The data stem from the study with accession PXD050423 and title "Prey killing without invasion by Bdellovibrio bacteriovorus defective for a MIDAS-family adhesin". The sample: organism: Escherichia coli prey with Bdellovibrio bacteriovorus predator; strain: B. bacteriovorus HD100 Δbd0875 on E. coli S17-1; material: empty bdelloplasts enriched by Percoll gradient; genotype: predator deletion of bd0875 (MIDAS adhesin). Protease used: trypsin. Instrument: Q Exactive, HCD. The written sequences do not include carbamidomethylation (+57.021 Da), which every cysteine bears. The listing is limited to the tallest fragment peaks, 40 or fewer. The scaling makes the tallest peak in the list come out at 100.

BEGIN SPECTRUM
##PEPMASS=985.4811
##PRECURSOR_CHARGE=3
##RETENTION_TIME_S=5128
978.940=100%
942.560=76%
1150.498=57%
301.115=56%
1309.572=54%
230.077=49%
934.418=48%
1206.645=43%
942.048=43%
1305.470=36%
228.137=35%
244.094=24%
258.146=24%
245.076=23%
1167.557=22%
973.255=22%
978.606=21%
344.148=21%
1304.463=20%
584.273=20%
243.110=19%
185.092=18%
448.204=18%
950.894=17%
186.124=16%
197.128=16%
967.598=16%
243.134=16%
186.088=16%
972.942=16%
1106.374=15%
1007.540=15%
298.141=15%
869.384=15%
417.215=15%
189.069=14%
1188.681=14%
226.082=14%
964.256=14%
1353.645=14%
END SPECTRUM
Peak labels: 934.418: y(9); 1150.498: y(11) +SE; 1007.540: b(9); 1206.645: b(11) +AQ
Candidate: SLSLHLLNEAQNELELSEGSDDNEGIK, probability 0.60; else another sequence or form, probability 0.40
Precursor neutral mass: 2953.421 Da